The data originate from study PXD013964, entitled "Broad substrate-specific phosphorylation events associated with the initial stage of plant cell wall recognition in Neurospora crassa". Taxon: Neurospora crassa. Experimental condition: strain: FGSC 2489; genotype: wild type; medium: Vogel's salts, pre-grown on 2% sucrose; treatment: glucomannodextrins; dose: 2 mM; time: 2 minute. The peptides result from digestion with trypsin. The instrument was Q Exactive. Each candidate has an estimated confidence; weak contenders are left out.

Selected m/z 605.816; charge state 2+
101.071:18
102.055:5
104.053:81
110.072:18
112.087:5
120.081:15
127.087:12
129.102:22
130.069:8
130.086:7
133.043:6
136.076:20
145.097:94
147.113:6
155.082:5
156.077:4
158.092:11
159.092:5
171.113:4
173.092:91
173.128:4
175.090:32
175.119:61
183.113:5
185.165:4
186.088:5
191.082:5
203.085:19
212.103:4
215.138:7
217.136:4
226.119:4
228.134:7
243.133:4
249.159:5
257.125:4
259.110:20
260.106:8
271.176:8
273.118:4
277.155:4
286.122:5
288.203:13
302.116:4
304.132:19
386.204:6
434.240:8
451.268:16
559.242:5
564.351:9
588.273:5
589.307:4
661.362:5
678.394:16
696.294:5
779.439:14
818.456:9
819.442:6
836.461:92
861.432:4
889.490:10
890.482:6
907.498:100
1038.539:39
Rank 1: TAMAGTNLYIR (prob. 99%)
Calculated mass: 1209.6176 Da | Share of listed intensity explained: 78% | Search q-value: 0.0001 | Protein: 3-hydroxy-3-methylglutaryl coenzyme A reductase (NCU00712, Q7SET4) | Residues: 905-915 | Organism: Neurospora crassa
What each peak is:
101.071:18 n/a
102.055:5 n/a
104.053:81 imm M
110.072:18 n/a
112.087:5 imm R-17
120.081:15 n/a
127.087:12 n/a
129.102:22 n/a
130.069:8 n/a
130.086:7 n/a
133.043:6 n/a
136.076:20 imm Y
145.097:94 a2
147.113:6 n/a
155.082:5 b2-18
156.077:4 n/a
158.092:11 y1-17
159.092:5 n/a
171.113:4 n/a
173.092:91 b2
173.128:4 n/a
175.090:32 internal-AM-28
175.119:61 y1
183.113:5 n/a
185.165:4 n/a
186.088:5 n/a
191.082:5 n/a
203.085:19 internal-AM
212.103:4 n/a
215.138:7 n/a
217.136:4 n/a
226.119:4 n/a
228.134:7 internal-NL
243.133:4 n/a
249.159:5 internal-LY-28
257.125:4 n/a
259.110:20 n/a
260.106:8 internal-MAG
271.176:8 y2-17
273.118:4 internal-GTN
277.155:4 internal-LY
286.122:5 b3-18
288.203:13 y2
302.116:4 n/a
304.132:19 b3
386.204:6 internal-GTNL
434.240:8 y3-17
451.268:16 y3
559.242:5 n/a
564.351:9 y4
588.273:5 n/a
589.307:4 n/a
661.362:5 y5-17
678.394:16 y5
696.294:5 n/a
779.439:14 y6
818.456:9 y7-18
819.442:6 y7-17
836.461:92 y7
861.432:4 n/a
889.490:10 y8-18
890.482:6 n/a
907.498:100 y8
1038.539:39 y9